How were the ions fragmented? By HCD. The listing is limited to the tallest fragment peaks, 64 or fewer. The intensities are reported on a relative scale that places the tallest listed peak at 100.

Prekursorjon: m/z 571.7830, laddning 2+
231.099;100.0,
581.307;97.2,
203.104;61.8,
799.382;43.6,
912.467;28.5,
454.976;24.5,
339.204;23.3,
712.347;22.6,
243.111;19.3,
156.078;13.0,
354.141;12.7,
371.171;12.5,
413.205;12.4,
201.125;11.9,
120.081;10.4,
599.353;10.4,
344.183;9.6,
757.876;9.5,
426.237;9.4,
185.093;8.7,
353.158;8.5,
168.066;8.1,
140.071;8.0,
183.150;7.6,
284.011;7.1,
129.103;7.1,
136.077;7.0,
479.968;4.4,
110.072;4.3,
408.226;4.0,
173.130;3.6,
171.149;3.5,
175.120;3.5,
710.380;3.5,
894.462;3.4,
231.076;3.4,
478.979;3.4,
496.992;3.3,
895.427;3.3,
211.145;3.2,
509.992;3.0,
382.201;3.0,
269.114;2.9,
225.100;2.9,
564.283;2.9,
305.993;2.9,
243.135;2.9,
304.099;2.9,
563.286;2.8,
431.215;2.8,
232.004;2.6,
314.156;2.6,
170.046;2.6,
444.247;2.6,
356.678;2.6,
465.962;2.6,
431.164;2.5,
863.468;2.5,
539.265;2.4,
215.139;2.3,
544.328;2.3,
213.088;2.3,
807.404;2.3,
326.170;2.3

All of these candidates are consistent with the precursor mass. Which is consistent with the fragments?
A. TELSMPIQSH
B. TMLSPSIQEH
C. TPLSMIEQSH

The answer is TELSMPIQSH, option A. b and y ions matched to peaks: 11 for A, 1 for B and 3 for C.

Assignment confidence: confident
Fragment matches: immonium H 110.072, y1 156.078, LS-CO internal 173.130, PI-CO internal 183.150, LS internal 201.125, a2 203.104, PI internal 211.145, b2-H2O 213.088, EL-CO internal 215.139, y2-H2O 225.100, b2 231.099, y2 243.111, EL internal 243.135, b3-H2O 326.170, PIQ internal 339.204, b3 344.183, y3-H2O 353.158, y3-NH3 354.141, y6 2+ 356.678, y3 371.171, b4-H2O 413.205, PIQS internal 426.237, b4 431.215, y5-NH3 564.283, y5 581.307, y6 712.347, y7 799.382, y8-H2O 894.462, y8 912.467